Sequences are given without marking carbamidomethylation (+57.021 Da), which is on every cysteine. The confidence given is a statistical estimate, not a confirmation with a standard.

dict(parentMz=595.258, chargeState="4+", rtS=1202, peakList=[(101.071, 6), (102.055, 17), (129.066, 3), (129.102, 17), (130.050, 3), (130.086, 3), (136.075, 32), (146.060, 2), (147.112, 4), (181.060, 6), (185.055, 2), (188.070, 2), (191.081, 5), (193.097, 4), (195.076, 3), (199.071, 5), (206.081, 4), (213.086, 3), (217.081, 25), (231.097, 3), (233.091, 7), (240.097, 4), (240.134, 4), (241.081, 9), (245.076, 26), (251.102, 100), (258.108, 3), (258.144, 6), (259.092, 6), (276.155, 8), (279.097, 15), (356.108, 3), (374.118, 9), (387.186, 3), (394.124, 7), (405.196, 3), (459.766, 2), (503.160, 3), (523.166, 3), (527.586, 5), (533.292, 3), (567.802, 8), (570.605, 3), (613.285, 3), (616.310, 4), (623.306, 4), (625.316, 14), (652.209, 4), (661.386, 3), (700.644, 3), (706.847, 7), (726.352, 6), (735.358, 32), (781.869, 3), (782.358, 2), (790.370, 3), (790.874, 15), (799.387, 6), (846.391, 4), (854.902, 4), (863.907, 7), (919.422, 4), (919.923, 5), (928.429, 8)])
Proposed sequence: DYDEEEQGYDSEKEKKEEK, secure, 99%
PTMs: none; Chemical formula: C99H148N24O44; Calculated mass: 2377.0081 Da; Intensity explained: 86%; Bonds covered: 15 of 18; Neutral mass: 2377.003 Da; Residues whose order the peaks leave open: D1-Y2, S11-E12, K13-E14
Peak identities: immonium Q at 101.071; immonium E at 102.055; y1-H2O at 129.102; y1-NH3 at 130.086; immonium Y at 136.075; y1 at 147.112; int. SE-H2O at 199.071; int. SE at 217.081; int. EE-CO at 231.097; int. EQ-H2O at 240.097; int. EE-H2O at 241.081; int. DE at 245.076; a2 at 251.102; int. EQ at 258.108; y2-H2O at 258.144; int. EE at 259.092; y2 at 276.155; b2 at 279.097; int. DEE-H2O at 356.108; int. DEE at 374.118; y3-H2O at 387.186; b3 at 394.124; y3 at 405.196; y7++ at 459.766; int. DEEE at 503.160; b4 at 523.166; y4 at 533.292; y9++ at 567.802; y10-H2O++ at 616.310; y10++ at 625.316; b5 at 652.209; y5 at 661.386; y17+++ at 700.644; y11++ at 706.847; y12-H2O++ at 726.352; y12++ at 735.358; y13-NH3++ at 790.874; y13++ at 799.387; y14-H2O++ at 854.902; y14++ at 863.907; y15-H2O++ at 919.422; y15-NH3++ at 919.923; y15++ at 928.429

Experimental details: The sample comes from Homo sapiens. Conditions of this sample: method: strong cation exchange fractionation; extract: strong cation exchange peptide fraction; fraction: SCX fraction 4. The protease used was trypsin. Tandem mass spectra were obtained by HCD.